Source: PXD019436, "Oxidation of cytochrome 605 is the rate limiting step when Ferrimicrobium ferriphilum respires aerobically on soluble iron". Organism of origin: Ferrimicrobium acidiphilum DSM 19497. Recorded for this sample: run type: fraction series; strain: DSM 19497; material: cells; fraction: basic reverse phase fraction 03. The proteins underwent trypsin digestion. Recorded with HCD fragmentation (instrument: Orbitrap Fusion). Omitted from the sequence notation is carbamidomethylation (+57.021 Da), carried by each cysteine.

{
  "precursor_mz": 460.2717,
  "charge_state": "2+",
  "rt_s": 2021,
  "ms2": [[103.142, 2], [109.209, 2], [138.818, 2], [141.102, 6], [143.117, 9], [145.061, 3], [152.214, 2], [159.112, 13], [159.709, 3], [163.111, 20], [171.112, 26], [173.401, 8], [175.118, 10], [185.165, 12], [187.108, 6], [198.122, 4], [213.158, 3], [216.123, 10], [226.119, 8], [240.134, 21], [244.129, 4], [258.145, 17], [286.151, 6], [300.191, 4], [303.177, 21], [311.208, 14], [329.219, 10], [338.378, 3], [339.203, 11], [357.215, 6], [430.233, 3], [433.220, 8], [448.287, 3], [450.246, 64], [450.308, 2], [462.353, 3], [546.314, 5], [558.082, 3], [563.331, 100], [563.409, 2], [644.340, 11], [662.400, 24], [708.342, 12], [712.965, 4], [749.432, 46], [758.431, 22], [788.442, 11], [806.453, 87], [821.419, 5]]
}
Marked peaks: 175.118 is y1 +R; 303.177 is y3 +GA; 450.246 is y4 +F; 563.331 is y5 +L; 662.400 is y6 +V; 749.432 is y7 +S; 806.453 is y8 +G; 171.112 is b2 +LG; 258.145 is b3 +S; 357.215 is b4 +V; 286.151 is y3-NH3; 433.220 is y4-NH3; 788.442 is y8-H2O; 240.134 is b3-H2O; 339.203 is b4-H2O; 143.117 is a2; 329.219 is a4; 145.061 is internal GS; 159.112 is internal SV-CO; 185.165 is internal VL-CO; 187.108 is internal SV; 213.158 is internal VL; 226.119 is internal GSV-H2O; 244.129 is internal GSV; 300.191 is internal SVL
Leading candidate: LGSVLFGAR
Confidence: 99%
Elemental formula: C42H70N12O11
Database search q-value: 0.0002
Protein's organism: Ferrimicrobium acidiphilum
Precursor neutral mass: 918.529 Da
Stretches of unproven order: G7-A8